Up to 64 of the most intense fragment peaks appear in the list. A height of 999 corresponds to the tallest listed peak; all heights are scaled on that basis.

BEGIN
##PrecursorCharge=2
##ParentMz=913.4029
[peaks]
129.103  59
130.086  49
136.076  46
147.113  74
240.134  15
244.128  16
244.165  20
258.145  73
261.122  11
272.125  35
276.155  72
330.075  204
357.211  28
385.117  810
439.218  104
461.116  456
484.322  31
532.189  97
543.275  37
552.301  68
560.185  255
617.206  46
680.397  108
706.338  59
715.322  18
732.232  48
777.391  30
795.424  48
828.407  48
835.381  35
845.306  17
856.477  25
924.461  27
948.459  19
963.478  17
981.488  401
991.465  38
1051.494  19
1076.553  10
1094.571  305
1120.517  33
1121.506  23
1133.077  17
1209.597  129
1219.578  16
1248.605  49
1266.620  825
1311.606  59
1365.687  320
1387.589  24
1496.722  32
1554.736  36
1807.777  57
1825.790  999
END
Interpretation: C(+39.99)EGMVGDIGEDKLYEK, 75%
Precursor neutral mass: 1824.791 Da
Fragment assignments: y1 = 147.113, y2 = 276.155, y3 = 439.218, y4 = 552.301, y5 = 680.397, y6 = 795.424, y7 = 924.461, y8 = 981.488, y9 = 1094.571, y10 = 1209.597, y11 = 1266.620, y12 = 1365.687, y13 = 1496.722, b3 = 330.075, b4 = 461.116, b5 = 560.185, b6 = 617.206, b7 = 732.232, b13 = 1387.589, y1-H2O = 129.103, y1-NH3 = 130.086, y2-H2O = 258.145, y8-H2O = 963.478, y9-H2O = 1076.553, y11-H2O = 1248.605, a5 = 532.189, precursor = 1825.790, internal-DK = 244.128, internal-VGD = 272.125, internal-DKL = 357.211, immonium Y = 136.076

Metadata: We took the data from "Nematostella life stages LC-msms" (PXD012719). The sample analysed here came from Nematostella vectensis. Enzyme used for proteolysis: trypsin. Instrument of acquisition: Q Exactive. Fragment peaks have been charge-reduced to 1+ wherever their charge could be determined.